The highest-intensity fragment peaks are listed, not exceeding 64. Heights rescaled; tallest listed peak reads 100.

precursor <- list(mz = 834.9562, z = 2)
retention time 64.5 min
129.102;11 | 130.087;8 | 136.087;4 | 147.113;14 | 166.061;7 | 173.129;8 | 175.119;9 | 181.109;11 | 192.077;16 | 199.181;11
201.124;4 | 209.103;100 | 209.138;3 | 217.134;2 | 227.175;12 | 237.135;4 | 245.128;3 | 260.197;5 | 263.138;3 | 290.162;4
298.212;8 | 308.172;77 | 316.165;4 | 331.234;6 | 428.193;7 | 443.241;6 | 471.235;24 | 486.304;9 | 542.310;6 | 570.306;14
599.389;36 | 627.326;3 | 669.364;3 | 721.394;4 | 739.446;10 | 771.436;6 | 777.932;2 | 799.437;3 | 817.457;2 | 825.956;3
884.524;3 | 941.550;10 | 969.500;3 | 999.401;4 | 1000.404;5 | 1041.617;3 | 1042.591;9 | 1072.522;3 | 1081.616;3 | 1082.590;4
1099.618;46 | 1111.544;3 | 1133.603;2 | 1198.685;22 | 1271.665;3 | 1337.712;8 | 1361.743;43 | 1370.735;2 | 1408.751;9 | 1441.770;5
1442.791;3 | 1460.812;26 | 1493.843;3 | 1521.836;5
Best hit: AHVYVGTGLGDLPTIR [very high]
Theoretical neutral mass: 1667.8995 Da | Protein's organism: Myxococcus xanthus | Precursor neutral mass: 1667.898 Da | Residues the ladder does not order: G10-D11, P13-I15
Explained peaks:
y1	175.119
a2	181.109
b2	209.103
HV-28 internal	209.138
HV internal	237.135
VY internal	263.138
b3-18	290.162
b3	308.172
a4	443.241
b4	471.235
y4	486.304
a5	542.310
b5	570.306
y5	599.389
b6	627.326
y7	771.436
y15^2	799.437
parent-18^2	825.956
y8	884.524
y9	941.550
y10	1042.591
y11-17	1082.590
y11	1099.618
y12	1198.685
y13	1361.743
y14-18	1442.791
y14	1460.812

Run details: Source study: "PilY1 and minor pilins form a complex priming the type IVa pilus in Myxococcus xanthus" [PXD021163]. This sample is of Myxococcus xanthus DK 1622 origin. Recorded for this sample: strain: DK1622 derivative. Proteins were proteolysed with trypsin. Instrument of acquisition: Q Exactive.